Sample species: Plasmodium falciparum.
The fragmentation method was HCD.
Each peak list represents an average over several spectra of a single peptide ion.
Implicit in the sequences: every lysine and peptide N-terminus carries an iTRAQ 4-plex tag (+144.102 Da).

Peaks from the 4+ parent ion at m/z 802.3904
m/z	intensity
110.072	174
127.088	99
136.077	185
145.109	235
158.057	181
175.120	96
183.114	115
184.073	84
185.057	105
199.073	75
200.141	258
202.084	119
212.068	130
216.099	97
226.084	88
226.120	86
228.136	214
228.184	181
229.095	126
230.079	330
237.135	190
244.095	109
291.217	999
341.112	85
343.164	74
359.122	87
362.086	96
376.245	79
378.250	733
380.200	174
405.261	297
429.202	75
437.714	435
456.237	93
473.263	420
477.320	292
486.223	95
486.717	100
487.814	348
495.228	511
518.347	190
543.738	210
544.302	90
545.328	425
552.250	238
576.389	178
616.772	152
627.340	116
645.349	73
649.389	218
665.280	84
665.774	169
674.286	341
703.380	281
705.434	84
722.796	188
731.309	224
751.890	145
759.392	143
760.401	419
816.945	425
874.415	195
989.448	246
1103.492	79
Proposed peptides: {"RGDATNDDNEDNIINSNDDRLEVVSK": 0.99}
Modifications: only the fixed ones | Monoisotopic mass: 3205.5327 Da | Bonds covered: 20 of 25 | Stretches of unproven order: R1-D3, S16-D18, R20-L21
Marked peaks: 291.217 = y1+ | 378.250 = y2+ | 495.228 = b8++ | 437.714 = b7++ | 816.945 = y13++ | 545.328 = y8++ | 473.263 = b3+ | 760.401 = y12++ | 487.814 = y7++ | 674.286 = b11++ | 230.079 = internal ND | 477.320 = y3+ | 703.380 = y11++ | 200.141 = internal NI-CO | 989.448 = b8+ | 552.250 = b9++ | 145.109 = tag ion | 731.309 = b12++ | 228.136 = internal NI | 543.738 = b9-NH3++ | 874.415 = b7+ | 237.135 = b3++ | 722.796 = b12-NH3++ | 576.389 = y4+ | 380.200 = b6++ | 665.774 = b11-NH3++ | 616.772 = b10++ | 751.890 = y12-NH3++ | 759.392 = b6+ | 202.084 = internal NS | 627.340 = b5-H2O+ | 244.095 = internal NE | 486.717 = b8-NH3++ | 216.099 = internal TN | 486.223 = b8-H2O++ | 456.237 = b3-NH3+ | 544.302 = b4+ | 226.084 = internal NE-H2O | 359.122 = internal DNE | 341.112 = internal DNE-H2O | 665.280 = b11-H2O++ | 705.434 = y5+ | 184.073 = internal NS-H2O | 1103.492 = b9+ | 429.202 = b7-NH3++ | 343.164 = internal DNI | 645.349 = b5+